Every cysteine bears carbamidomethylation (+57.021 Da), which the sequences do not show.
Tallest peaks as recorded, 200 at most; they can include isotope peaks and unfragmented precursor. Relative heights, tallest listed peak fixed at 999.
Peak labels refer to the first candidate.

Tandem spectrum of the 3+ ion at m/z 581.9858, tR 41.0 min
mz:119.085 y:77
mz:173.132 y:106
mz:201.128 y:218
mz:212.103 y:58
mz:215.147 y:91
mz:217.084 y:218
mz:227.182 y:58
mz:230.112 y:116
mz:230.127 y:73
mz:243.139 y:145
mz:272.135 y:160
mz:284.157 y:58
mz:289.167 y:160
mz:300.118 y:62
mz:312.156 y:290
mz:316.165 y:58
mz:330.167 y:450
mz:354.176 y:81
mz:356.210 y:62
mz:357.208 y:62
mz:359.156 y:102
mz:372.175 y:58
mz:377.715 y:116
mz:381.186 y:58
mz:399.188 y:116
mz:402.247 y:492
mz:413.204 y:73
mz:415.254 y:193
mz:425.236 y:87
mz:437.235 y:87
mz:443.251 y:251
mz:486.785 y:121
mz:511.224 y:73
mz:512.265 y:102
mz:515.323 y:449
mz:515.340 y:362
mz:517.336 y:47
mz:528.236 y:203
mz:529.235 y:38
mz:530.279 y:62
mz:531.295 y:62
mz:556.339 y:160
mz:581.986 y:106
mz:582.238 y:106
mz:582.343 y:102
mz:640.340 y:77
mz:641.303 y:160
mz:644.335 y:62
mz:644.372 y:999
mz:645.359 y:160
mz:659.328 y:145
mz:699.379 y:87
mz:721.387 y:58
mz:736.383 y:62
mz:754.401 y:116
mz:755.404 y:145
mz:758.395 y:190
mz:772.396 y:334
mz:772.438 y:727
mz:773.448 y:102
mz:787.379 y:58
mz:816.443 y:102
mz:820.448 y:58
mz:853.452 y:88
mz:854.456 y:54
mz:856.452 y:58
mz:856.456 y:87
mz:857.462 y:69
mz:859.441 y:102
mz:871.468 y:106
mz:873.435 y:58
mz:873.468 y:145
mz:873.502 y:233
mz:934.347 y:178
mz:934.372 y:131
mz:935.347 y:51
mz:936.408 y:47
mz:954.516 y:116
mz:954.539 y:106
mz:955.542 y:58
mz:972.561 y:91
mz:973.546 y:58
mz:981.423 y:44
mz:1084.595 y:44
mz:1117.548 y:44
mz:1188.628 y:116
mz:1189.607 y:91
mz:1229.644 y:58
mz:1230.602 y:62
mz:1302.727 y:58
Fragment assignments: a2 (173.13), internal-TQ-H2O (212.10), internal-SE (217.08), internal-TQ (230.11), y2-NH3 (272.14), y2 (289.17), b3-H2O (312.16), b3 (330.17), internal-TQE (359.16), y6-H2O++ (377.72), y3 (402.25), a4 (415.25), b4-H2O (425.24), y7++ (437.24), b4 (443.25), y8++ (486.79), y4 (515.32), b5 (556.34), prec+++ (581.99), y5 (644.37), y12-NH3++ (699.38), b7-H2O (754.40), y6-NH3 (755.40), b7 (772.40), y6 (772.44), y6 iso1 (773.45), b8-H2O (853.45), b8-H2O iso1 (854.46), y7-NH3 (856.45), b8 (871.47), y7 (873.47), b9-H2O (954.52), y8-H2O (954.54), y8-H2O iso1 (955.54), y8 (972.56), y10 (1188.63), b11 (1229.64)
Suggested sequence: ISEIISEVTQEIINR
Certainty: 0.99
Other contenders: none
Mods: none; Formula: C75H130N20O27; Monoisotopic mass: 1742.9414 Da; Error: -3.4 ppm; Explained intensity: 59%; Bonds covered: 10 of 14; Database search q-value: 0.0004; Precursor neutral mass: 1742.936 Da

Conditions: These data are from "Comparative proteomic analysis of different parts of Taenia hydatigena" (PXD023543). The biological material was derived from Taenia hydatigena. Cyst parts ground in liquid nitrogen with protease inhibitors, centrifuged, filtered; SDS-PAGE, gel bands in-gel digested; nanoLC-MS/MS on LTQ Orbitrap Velos, DDA top 8, HCD; Mascot search against Taenia solium database, iBAQ label-free quantification. Proteins were digested with trypsin.